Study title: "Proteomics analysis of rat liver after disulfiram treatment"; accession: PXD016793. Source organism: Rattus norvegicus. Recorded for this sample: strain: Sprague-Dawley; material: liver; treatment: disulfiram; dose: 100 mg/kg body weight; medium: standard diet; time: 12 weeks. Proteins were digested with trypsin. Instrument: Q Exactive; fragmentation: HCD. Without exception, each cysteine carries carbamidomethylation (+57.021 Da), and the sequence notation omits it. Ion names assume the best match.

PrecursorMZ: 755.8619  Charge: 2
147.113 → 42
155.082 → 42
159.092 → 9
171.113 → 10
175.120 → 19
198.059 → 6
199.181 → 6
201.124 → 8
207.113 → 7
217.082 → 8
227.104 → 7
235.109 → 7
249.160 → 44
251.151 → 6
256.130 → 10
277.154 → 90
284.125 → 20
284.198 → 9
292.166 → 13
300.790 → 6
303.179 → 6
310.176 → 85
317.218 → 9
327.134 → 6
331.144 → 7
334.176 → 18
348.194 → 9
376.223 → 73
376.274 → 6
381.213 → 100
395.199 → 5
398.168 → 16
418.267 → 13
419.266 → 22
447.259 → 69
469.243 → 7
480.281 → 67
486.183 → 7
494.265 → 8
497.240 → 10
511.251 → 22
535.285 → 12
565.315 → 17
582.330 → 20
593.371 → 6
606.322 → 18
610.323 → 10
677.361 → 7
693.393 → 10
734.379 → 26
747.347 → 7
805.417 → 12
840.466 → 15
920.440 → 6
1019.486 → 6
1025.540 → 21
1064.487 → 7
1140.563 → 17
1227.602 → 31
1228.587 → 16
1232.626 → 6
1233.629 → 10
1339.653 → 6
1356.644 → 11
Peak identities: 147.113 is y1 +K, 317.218 is y3 +GI, 418.267 is y4 +T, 693.393 is y6 +QF, 840.466 is y7 +F, 1025.540 is y9 +GQ, 1140.563 is y10 +D, 1227.602 is y11 +S, 1356.644 is y12 +E, 155.082 is b2 +GP, 284.125 is b3 +E, 486.183 is b5 +SD, 256.130 is a3, 747.347 is precursor-NH3++
What it could be:
#1 GPESDGQFQFTGIK, 0.99
PTMs: none | Elemental formula: C67H99N17O23 | Error: -0.5 ppm | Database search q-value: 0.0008 | Cleavage: one end was not made by the enzyme | Order taken from the database: G1-P2, G6-Q7, Q9-F10, G12-I13